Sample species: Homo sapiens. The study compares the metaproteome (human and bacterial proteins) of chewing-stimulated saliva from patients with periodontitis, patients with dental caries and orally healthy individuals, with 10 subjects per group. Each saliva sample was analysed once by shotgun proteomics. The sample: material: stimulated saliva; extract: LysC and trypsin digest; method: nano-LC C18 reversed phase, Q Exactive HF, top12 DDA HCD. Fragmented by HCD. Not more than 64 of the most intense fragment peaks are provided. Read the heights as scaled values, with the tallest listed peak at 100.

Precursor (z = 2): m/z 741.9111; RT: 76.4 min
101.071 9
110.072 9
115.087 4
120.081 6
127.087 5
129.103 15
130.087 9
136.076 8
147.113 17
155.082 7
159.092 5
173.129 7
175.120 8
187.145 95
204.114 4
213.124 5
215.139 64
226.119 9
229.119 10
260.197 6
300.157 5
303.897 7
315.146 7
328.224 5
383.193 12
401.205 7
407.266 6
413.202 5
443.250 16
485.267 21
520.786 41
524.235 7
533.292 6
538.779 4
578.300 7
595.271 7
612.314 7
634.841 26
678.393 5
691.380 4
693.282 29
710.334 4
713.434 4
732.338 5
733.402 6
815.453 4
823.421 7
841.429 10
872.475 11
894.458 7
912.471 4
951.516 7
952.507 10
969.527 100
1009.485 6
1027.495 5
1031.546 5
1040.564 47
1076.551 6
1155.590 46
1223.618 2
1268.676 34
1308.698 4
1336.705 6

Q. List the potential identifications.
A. TIIDAPGHRDFIK (99%)

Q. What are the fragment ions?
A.
147.113 → y1
260.197 → y2
407.266 → y3
678.393 → y5
815.453 → y6
872.475 → y7
969.527 → y8
485.267 → y8 2+
1040.564 → y9
520.786 → y9 2+
1155.590 → y10
578.300 → y10 2+
1268.676 → y11
634.841 → y11 2+
691.380 → y12 2+
215.139 → b2
328.224 → b3
443.250 → b4
1076.551 → b10
538.779 → b10 2+
1223.618 → b11
612.314 → b11 2+
1336.705 → b12
129.103 → y1-H2O
130.087 → y1-NH3
951.516 → y8-H2O
952.507 → y8-NH3
187.145 → a2
127.087 → int(PG-CO)
155.082 → int(PG)
226.119 → int(APG)
229.119 → int(ID)
300.157 → int(IDA)
710.334 → int(PGHRDF)
110.072 → imm H
120.081 → imm F

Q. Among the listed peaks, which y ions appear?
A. y1, y2, y3, y5, y6, y7, y8, y9, y10, y11 and y12.

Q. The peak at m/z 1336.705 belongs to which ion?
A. The ion b12 accounts for m/z 1336.705: the first 12 residues (TIIDAPGHRDFI), charge 1+.